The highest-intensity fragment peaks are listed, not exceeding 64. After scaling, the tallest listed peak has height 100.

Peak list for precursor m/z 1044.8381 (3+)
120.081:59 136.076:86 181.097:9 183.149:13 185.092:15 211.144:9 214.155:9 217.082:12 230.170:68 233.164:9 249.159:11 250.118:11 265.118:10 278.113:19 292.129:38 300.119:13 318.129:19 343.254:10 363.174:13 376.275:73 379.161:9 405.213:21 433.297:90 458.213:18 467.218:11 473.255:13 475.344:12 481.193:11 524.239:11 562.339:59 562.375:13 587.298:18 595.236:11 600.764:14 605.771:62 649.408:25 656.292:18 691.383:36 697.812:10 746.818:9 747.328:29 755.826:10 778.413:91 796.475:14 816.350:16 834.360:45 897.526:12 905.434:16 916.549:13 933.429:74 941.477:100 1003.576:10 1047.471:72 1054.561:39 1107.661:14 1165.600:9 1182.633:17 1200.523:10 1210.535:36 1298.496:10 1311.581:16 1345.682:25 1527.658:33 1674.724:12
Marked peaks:
| m/z | ion |
|---|---|
| 376.28 | y1 +K(tmt) |
| 433.30 | y2 +G |
| 562.34 | y3 +E |
| 691.38 | y4 +E |
| 778.41 | y5 +S |
| 941.48 | y6 +Y |
| 1054.56 | y7 +L |
| 1345.68 | y9 +YQ |
| 473.26 | b2 +(tmt)-NE |
| 587.30 | b3 +N |
| 747.33 | b4 +C(cam) |
| 834.36 | b5 +S |
| 933.43 | b6 +V |
| 1047.47 | b7 +N |
| 1210.54 | b8 +Y |
| 1311.58 | b9 +T |
| 1527.66 | b11 +TD |
| 1674.72 | b12 +F |
| 1165.60 | y8-NH3 |
| 816.35 | b5-H2O |
| 905.43 | a6 |
| 217.08 | internal TD |
| 250.12 | internal NY-CO |
| 265.12 | internal YT |
| 278.11 | internal NY |
| 292.13 | internal YQ |
| 300.12 | internal TTD-H2O |
| 318.13 | internal TTD |
| 379.16 | internal NYT |
| 405.21 | internal IYQ |
| 481.19 | internal YTTD |
| 120.08 | immonium F |
| 136.08 | immonium Y |
| 230.17 | intact tag |
Putative IDs:
  (tmt)-NENC(cam)SVNYTTDFIYQLYSEEGK(tmt)	confident
Modifications: a TMT 6/10/11-plex tag on the N-terminus, carbamidomethylation on C4 and a TMT 6/10/11-plex tag on K22 | Chemical formula: C132[13C]8H208N30[15N]2O47S | Monoisotopic mass: 3131.4799 Da | Error: +4.0 ppm | Explained intensity: 75% | Cleavages seen: 18 of 21 | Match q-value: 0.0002 | Organism: Rattus norvegicus | Neutral mass: 3131.492 Da

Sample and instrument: Sample source (organism): Rattus norvegicus. Sample details: strain: INS-1E; material: cell lysate; medium: Krebs-Ringer bicarbonate HEPES buffer; extract: TiO2 phosphopeptide-enriched; multiplexed conditions: high glucose 16.7 mM and low glucose 2.5 mM at 5, 30 and 60 min. Proteolysis was carried out with trypsin. Spectra from LTQ Orbitrap Elite.